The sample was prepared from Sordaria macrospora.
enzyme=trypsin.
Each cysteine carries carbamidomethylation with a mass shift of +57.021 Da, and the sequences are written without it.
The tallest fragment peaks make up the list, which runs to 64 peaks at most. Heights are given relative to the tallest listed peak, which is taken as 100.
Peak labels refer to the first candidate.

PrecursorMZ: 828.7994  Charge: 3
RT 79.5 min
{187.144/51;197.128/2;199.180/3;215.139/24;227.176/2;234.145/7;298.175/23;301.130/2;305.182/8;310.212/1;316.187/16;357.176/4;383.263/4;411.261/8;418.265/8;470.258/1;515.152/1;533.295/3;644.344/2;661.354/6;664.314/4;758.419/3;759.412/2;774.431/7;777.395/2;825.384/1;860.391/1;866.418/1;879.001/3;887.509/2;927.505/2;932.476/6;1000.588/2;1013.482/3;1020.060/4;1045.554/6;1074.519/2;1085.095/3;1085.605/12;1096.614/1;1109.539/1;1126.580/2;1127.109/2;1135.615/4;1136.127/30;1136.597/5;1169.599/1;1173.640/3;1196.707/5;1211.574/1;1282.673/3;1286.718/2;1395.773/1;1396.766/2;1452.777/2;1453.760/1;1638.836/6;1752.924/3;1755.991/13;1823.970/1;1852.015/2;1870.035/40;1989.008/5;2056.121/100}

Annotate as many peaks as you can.
m/z 187.144: a(2)
m/z 197.128: b(2)-H2O
m/z 199.180: internal LI-CO
m/z 215.139: b(2)
m/z 227.176: internal LI
m/z 234.145: y(2)
m/z 298.175: b(3)-H2O
m/z 301.130: internal WN
m/z 305.182: y(3)
m/z 310.212: internal PVL
m/z 316.187: b(3)
m/z 357.176: internal IQD
m/z 411.261: b(4)-H2O
m/z 418.265: y(4)
m/z 470.258: internal IIQD
m/z 533.295: y(5)
m/z 661.354: y(6)
m/z 774.431: y(7)
m/z 887.509: y(8)
m/z 1000.588: y(9)
m/z 1020.060: y(18)-NH3++
m/z 1085.095: y(19)++
m/z 1127.109: y(20)-NH3++
m/z 1135.615: y(20)++
m/z 1196.707: y(11)
m/z 1755.991: y(16)
m/z 1852.015: y(17)-H2O
m/z 1870.035: y(17)
m/z 2056.121: y(18)

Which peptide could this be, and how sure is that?
TLTIWNTNTSRPVLIIQDIASK 99%